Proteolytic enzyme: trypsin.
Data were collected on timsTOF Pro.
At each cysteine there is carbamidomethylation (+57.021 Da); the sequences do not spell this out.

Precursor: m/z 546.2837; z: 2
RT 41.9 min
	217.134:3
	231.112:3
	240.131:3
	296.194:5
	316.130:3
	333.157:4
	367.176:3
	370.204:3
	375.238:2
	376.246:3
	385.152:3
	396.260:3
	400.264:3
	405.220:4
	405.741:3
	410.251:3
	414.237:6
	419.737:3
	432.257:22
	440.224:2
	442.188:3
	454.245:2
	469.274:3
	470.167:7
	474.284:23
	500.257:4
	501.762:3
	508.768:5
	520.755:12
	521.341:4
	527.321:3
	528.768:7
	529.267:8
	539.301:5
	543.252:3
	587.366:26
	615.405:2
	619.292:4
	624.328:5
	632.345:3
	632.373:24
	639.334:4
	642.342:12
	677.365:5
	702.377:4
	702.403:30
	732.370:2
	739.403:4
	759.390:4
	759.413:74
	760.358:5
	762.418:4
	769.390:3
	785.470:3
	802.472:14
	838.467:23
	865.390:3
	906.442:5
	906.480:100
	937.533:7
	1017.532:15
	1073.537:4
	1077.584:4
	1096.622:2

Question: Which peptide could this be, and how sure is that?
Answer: GQFGDIWLR - confident

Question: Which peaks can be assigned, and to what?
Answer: 474.28: y_3, 587.37: y_4, 702.40: y_5, 759.41: y_6, 906.48: y_7, 333.16: b_3, 1017.53: y_8-NH3, 508.77: y_8-H2O++, 316.13: b_3-NH3

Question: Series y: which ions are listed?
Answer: y3, y4, y5, y6 and y7.

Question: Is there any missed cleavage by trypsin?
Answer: No, none.

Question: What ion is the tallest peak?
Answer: The peak at m/z 906.480 comes from y_7, that is, the last 7 residues (FGDIWLR), charge 1+.